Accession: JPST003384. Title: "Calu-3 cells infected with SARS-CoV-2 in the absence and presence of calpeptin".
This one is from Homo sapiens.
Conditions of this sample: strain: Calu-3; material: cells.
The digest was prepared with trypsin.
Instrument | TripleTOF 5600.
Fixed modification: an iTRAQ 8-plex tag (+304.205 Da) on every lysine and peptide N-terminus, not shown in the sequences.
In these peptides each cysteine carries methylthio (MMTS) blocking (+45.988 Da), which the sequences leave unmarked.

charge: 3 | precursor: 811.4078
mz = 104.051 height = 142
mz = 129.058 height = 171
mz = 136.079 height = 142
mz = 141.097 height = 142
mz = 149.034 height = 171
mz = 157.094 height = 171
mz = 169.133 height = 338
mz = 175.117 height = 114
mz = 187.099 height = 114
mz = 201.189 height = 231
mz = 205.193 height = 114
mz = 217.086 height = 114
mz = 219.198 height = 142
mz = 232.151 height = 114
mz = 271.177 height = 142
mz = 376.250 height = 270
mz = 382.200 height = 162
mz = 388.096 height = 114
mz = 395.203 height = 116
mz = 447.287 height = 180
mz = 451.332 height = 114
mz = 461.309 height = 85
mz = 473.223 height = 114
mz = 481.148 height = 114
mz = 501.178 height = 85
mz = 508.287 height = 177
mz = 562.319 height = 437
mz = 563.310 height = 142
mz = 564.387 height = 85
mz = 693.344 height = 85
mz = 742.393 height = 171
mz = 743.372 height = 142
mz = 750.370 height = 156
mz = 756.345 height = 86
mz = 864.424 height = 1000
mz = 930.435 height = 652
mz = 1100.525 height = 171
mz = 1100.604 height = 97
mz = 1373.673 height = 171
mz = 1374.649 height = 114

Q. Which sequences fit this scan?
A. AADMGNPVGQSGLGMAYLYGR [very high, 99%]

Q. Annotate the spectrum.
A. [(104.051, "imm(M)"), (175.117, "y1"), (376.250, "b1"), (395.203, "y3"), (447.287, "b2"), (508.287, "y4"), (562.319, "b3"), (693.344, "b4"), (742.393, "y6"), (750.370, "b5"), (864.424, "b6"), (930.435, "y8"), (1100.525, "b9-NH3")]